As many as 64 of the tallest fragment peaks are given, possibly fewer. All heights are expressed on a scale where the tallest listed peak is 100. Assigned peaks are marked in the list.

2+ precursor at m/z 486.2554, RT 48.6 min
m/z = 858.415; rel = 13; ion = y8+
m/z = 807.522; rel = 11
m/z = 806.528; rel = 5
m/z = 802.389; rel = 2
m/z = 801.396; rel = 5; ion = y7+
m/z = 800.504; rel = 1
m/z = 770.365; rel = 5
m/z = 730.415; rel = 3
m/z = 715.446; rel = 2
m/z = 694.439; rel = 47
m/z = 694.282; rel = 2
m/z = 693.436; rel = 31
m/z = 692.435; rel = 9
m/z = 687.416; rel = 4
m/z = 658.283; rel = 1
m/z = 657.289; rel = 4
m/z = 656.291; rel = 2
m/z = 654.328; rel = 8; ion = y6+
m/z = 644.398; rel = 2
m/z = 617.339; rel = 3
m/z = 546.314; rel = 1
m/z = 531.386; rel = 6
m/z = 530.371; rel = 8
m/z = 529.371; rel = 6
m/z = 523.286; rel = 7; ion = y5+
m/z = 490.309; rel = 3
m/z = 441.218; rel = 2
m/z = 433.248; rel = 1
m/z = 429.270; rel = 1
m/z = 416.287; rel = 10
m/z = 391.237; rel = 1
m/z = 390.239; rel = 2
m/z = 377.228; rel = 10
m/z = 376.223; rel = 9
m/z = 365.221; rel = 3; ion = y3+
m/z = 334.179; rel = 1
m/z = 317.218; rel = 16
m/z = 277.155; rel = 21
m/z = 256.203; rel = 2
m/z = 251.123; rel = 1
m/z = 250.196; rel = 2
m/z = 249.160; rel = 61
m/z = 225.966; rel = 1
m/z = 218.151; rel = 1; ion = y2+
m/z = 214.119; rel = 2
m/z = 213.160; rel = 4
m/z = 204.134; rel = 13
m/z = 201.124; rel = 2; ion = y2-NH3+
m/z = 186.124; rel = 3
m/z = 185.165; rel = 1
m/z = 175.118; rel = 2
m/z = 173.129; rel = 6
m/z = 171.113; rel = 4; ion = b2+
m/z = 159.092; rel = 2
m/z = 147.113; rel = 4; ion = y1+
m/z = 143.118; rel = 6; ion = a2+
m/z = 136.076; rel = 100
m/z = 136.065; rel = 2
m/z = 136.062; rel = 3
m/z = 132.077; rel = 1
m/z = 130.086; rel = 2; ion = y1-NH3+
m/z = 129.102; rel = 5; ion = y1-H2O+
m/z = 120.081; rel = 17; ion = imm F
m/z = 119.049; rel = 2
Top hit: LGFMSAFAK
Confidence: 90%
Alternatives: nothing close
Molecular formula: C46H70N10O11S
Monoisotopic mass: 970.4946 Da
Explained intensity: 15%
Cleavages seen: 7 of 8
Neutral mass: 970.496 Da
Another precursor seems to contribute: YLYIVLGK, charge 2, m/z 484.79; its peaks: y2+ 204.134, b2+ 277.155, y3+ 317.218, y4+ 416.287, y5+ 529.371, y6+ 692.435

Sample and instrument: Sample species: Scophthalmus maximus. Recorded for this sample: material: liver lipid droplets; time: 48 hours post-injection; treatment: PBS injection (control). Enzymatic digestion was performed using trypsin. Fragmentation by HCD; spectra measured on Q Exactive HF.